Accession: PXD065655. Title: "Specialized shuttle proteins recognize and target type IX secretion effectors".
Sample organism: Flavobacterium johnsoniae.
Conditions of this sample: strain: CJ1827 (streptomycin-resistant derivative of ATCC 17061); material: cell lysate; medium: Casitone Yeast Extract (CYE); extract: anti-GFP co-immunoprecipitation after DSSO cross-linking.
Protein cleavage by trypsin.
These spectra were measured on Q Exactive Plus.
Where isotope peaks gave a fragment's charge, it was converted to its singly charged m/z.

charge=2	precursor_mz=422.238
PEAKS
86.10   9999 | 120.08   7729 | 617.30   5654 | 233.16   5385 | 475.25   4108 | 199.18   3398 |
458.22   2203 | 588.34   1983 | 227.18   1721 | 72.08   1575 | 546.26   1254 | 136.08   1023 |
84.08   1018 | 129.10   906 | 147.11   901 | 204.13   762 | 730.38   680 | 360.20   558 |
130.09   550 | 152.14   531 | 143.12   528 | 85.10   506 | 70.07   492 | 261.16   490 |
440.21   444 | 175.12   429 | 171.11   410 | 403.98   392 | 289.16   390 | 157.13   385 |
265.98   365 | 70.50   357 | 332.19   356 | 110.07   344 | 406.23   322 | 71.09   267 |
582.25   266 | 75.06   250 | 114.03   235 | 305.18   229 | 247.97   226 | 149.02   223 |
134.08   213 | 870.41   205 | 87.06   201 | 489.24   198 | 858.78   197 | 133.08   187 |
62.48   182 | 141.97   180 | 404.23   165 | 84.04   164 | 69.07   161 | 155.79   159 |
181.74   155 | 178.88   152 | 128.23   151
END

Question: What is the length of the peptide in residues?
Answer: The peptide has 8 residues.

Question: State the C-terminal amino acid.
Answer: R (arginine).

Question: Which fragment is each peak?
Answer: 175.12 = y1 +R; 360.20 = y3 +GQ; 489.24 = y4 +E; 546.26 = y5 +G; 617.30 = y6 +A; 730.38 = y7 +L; 227.18 = b2 +LL; 199.18 = a2; 84.04 = immonium E-H2O; 86.10 = immonium L/I

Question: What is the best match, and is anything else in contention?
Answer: LLAGEGQR (99%)

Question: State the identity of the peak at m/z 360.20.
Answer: The ion y3 accounts for m/z 360.20: the last 3 residues (GQR), charge 1+.

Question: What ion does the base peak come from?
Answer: m/z 86.10 is assigned as immonium L/I, that is, the immonium ion of leucine or isoleucine.

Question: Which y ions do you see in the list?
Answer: y1, y3, y4, y5, y6 and y7.